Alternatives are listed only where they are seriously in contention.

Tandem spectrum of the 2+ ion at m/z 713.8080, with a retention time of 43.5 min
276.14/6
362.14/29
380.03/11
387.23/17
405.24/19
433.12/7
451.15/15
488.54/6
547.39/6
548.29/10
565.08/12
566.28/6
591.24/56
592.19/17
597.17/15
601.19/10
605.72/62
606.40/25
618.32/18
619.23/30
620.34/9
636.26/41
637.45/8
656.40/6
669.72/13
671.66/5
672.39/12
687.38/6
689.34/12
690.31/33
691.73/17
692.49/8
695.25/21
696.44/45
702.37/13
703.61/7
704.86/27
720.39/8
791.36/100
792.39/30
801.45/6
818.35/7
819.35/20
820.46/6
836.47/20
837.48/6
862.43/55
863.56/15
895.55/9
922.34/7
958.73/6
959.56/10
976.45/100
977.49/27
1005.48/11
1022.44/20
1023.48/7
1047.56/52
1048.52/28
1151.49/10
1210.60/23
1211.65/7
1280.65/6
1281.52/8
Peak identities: 276.14 is y2, 362.14 is b3-H2O, 380.03 is b3, 387.23 is y3-H2O or y6-H2O++, 405.24 is y3, 433.12 is b4-H2O, 451.15 is b4, 548.29 is b5-NH3, 591.24 is y4, 592.19 is y4 M+1, 605.72 is y10++, 618.32 is b6-H2O, 619.23 is b6-NH3, 620.34 is b6-NH3 M+1, 636.26 is b6, 637.45 is b6 M+1, 656.40 is y11++, 689.34 is b7-H2O, 690.31 is b7-NH3, 702.37 is y5-H2O, 704.86 is precursor-H2O++, 720.39 is y5, 791.36 is y6, 792.39 is y6 M+1, 818.35 is b8-H2O, 819.35 is b8-NH3, 820.46 is b8-NH3 M+1, 836.47 is b8, 837.48 is b8 M+1, 862.43 is y7, 863.56 is y7 M+1, 976.45 is y8, 977.49 is y8 M+1, 1005.48 is b9-NH3, 1022.44 is b9, 1023.48 is b9 M+1, 1047.56 is y9, 1048.52 is y9 M+1, 1151.49 is b10, 1210.60 is y10, 1211.65 is y10 M+1, 1280.65 is b11
Best hit: DTYANAAEWEEK, 99%
PTMs: none
Elemental formula: C62H87N15O24
Precursor mass error: -2.4 ppm
Protein: Phosphoenolpyruvate carboxykinase (ATP) (pckA, A0A9D5S9E9)
Position in protein: 495-506
Observed mass: 1425.601 Da

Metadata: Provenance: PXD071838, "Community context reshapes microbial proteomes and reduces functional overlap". For digestion, trypsin was used. Method used for fragmentation: CID. Fragments were measured at unit resolution, so match them within 0.5 m/z.